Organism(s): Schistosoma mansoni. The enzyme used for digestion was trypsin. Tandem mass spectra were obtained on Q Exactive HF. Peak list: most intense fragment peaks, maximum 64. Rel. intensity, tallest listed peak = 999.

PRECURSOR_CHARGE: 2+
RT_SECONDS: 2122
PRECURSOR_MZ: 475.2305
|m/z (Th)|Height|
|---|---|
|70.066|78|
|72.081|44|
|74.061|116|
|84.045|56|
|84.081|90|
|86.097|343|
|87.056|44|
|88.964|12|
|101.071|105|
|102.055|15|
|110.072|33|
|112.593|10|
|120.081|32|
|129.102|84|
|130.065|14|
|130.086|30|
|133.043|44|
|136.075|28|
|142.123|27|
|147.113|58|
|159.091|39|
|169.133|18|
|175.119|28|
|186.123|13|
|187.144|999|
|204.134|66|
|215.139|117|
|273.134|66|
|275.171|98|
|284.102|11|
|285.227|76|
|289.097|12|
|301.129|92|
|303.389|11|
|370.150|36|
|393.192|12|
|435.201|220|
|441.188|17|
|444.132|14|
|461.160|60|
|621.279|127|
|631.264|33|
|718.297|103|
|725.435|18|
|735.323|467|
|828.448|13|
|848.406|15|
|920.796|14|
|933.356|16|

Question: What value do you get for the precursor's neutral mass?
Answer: 948.446 Da, obtained as 2 × (m/z − 1.00728).

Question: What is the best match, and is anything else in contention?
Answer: TLNWC(+57.02)AGK
Conf.: very high

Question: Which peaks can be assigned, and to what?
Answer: 147.113: y1 | 204.134: y2 | 275.171: y3 | 435.201: y4 | 621.279: y5 | 735.323: y6 | 848.406: y7 | 215.139: b2 | 129.102: y1-H2O | 130.086: y1-NH3 | 186.123: y2-H2O | 718.297: y6-NH3 | 74.061: a1 | 187.144: a2 | 273.134: internal NW-CO | 289.097: internal C(+57.02)AG | 301.129: internal NW | 461.160: internal NWC(+57.02) | 84.081: imm(K-NH3) | 86.097: imm(L/I) | 87.056: imm(N) | 133.043: imm(C(cam)) | 159.091: imm(W)

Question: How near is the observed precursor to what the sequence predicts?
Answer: Compared with the calculated m/z (475.2316), the error amounts to -2.4 ppm.

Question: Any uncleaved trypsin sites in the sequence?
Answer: None.

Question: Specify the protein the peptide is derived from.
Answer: TROVE domain-containing protein (A0A5K4F375), residues 6 to 13 (shared; other genes: 1).

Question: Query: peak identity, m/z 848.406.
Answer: The peak at m/z 848.406 belongs to y7, i.e. the last 7 residues (LNWCAGK), charge 1+.